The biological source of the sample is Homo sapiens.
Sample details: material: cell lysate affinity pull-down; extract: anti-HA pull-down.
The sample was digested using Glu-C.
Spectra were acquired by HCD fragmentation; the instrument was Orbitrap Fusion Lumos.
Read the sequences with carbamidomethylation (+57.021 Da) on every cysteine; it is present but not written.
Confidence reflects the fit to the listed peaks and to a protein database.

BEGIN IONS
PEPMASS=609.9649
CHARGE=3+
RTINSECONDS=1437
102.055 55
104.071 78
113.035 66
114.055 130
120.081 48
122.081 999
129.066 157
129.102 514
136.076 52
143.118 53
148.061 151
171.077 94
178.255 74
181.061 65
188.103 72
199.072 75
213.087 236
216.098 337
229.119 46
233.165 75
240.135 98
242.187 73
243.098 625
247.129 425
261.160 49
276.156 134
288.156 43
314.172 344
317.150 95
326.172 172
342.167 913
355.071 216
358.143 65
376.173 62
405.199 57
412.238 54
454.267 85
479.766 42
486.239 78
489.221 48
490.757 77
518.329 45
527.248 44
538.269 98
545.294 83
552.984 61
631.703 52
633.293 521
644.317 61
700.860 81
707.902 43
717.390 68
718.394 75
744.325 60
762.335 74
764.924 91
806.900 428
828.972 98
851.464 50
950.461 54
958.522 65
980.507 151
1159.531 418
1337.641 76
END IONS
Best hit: TNPDIKPSNVEPMEKE - 99%
Modifications: none
Elemental formula: C77H126N20O29S
Calculated mass: 1826.8720 Da
Share of listed intensity explained: 32%
Bond coverage: 9 of 15
Protein: Guanine nucleotide-binding protein-like 3 (GNL3, Q9BVP2)
Residues: 94-109
Species: Homo sapiens
Residues whose order the peaks leave open: T1-N2, P3-D4, P7-V10, P12-M13
Fragment matches: Imm-E at 102.06, y1 at 148.06, a2 at 188.10, b2-NH3 at 199.07, b2 at 216.10, y2 at 276.16, y5 2+ at 317.15, internal PDI at 326.17, internal EPM at 358.14, y3 at 405.20, internal PDIK at 454.27, internal PMEK at 486.24, internal PSNVE at 527.25, y14 3+ at 538.27, y5 at 633.29, y11 2+ at 644.32, y12 2+ at 700.86, y6-H2O at 744.33, y6 at 762.34, y14 2+ at 806.90, b9-NH3 at 950.46, y10 at 1159.53